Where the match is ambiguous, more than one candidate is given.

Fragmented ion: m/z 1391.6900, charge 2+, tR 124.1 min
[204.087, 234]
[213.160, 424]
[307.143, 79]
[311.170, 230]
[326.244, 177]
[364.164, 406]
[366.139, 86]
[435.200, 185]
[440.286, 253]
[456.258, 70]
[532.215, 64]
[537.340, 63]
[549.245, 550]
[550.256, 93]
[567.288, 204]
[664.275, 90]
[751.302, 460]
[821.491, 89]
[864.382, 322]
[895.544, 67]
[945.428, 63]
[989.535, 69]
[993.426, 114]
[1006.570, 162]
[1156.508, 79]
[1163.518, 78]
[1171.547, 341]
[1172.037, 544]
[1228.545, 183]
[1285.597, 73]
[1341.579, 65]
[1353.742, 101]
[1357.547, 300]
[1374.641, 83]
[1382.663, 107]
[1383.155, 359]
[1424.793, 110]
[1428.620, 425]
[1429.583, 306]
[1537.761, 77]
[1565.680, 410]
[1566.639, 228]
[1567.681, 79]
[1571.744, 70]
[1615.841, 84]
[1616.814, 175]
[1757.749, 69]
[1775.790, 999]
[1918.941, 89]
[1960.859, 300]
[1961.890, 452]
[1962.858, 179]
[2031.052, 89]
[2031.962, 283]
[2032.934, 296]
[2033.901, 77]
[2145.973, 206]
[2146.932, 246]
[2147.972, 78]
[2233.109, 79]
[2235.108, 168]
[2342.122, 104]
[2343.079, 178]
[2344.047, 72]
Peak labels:
| m/z | ion |
|---|---|
| 213.16 | b2 |
| 307.14 | y2 |
| 311.17 | internal NPV |
| 326.24 | b3 |
| 364.16 | y3 |
| 435.20 | y4 |
| 440.29 | b4 |
| 532.22 | y5-17 |
| 537.34 | b5 |
| 549.25 | y5 |
| 567.29 | internal PVNAGQ |
| 664.28 | y6 |
| 751.30 | y7 |
| 821.49 | b8 |
| 864.38 | y8 |
| 989.54 | b10-17 |
| 993.43 | y9 |
| 1006.57 | b10 |
| 1156.51 | y10 |
| 1171.55 | y22(2+) |
| 1228.55 | y23(2+) |
| 1353.74 | b13 |
| 1357.55 | y12 |
| 1382.66 | precursor-17(2+) |
| 1383.16 | precursor-17(2+) iso1 |
| 1424.79 | b14 |
| 1428.62 | y13 |
| 1565.68 | y14 |
| 1775.79 | y16 |
| 1960.86 | y18 |
| 2031.05 | b19 |
| 2145.97 | y20 |
| 2233.11 | b21 |
| 2342.12 | y22 |
Best hit: VILNPVNAGQPLHASNYELSDNAGC(+57.02)K via the M+1 peak
Posterior probability: 90%
Runners-up: none close
Modified residues: carbamidomethylation on C25
Chemical formula: C119H189N35O40S
Intensity explained: 64%
Bond coverage: 19 of 25
Precursor neutral mass: 2781.365 Da (M+1 peak)

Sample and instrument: The analysed material came from Homo sapiens. Cells lysed in SDS buffer, briefly run on NuPAGE gel, in-gel trypsin digestion; nanoACQUITY UPLC BEH C18 245 min gradient, Q Exactive Plus or HF, top-20 DDA; MaxQuant LFQ. Experimental condition: strain: OVISE; material: cultured cells; genotype: ARID1A mutant with tet-inducible wild-type ARID1A; treatment: doxycycline (ARID1A induction); dose: 1 µg/ml; time: 96 h; medium: RPMI 1640 with 10% fetal calf serum. The proteins were cleaved with trypsin. Fragmentation type: HCD.